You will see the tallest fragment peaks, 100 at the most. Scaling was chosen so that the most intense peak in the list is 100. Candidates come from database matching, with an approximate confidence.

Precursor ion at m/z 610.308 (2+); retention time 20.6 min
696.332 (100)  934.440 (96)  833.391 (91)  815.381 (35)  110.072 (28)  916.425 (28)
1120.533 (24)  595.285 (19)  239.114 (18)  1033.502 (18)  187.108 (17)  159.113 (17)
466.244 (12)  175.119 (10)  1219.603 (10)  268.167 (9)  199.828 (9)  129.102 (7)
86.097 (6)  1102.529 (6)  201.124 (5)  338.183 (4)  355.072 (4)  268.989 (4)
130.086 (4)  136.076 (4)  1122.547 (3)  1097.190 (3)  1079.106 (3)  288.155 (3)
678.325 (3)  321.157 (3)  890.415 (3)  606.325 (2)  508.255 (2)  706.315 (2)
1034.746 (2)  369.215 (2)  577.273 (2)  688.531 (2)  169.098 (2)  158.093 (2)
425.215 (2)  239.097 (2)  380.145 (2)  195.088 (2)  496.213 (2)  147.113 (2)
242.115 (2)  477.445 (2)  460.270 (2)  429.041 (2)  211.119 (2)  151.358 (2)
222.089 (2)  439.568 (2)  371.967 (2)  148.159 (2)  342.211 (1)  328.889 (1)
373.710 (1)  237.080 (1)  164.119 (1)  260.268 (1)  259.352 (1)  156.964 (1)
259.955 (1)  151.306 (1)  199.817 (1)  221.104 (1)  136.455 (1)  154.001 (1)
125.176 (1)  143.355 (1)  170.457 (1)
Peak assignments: 175.12 is y1 +R, 338.18 is y2 +Y, 466.24 is y3 +Q, 595.29 is y4 +E, 696.33 is y5 +T, 833.39 is y6 +H, 934.44 is y7 +T, 1033.50 is y8 +V, 1120.53 is y9 +S, 187.11 is b2 +VS, 158.09 is y1-NH3, 321.16 is y2-NH3, 577.27 is y4-H2O, 678.33 is y5-H2O, 815.38 is y6-H2O, 916.43 is y7-H2O, 508.26 is y8-H2O++, 1102.53 is y9-H2O, 169.10 is b2-H2O, 268.17 is b3-H2O, 369.22 is b4-H2O, 159.11 is a2, 1219.60 is parent, 201.12 is int. VT, 211.12 is int. TH-CO, 221.10 is int. TH-H2O, 239.11 is int. TH, 288.16 is int. SVT, 425.22 is int. SVTH, 496.21 is int. HTEQ, 110.07 is imm H, 136.08 is imm Y
ID: VSVTHTEQYR
Match probability: 0.99
Calculated mass: 1218.5993 Da
Share of listed intensity explained: 86%
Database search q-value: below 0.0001
Source protein: Peptidase T (pepT, A0A0B7GVF1)
Measured neutral mass: 1218.601 Da
Order taken from the database: none

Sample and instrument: Sample conditions: organism: Treponema phagedenis; material: cell pellet. Digestion enzyme: trypsin. MS used: Q Exactive.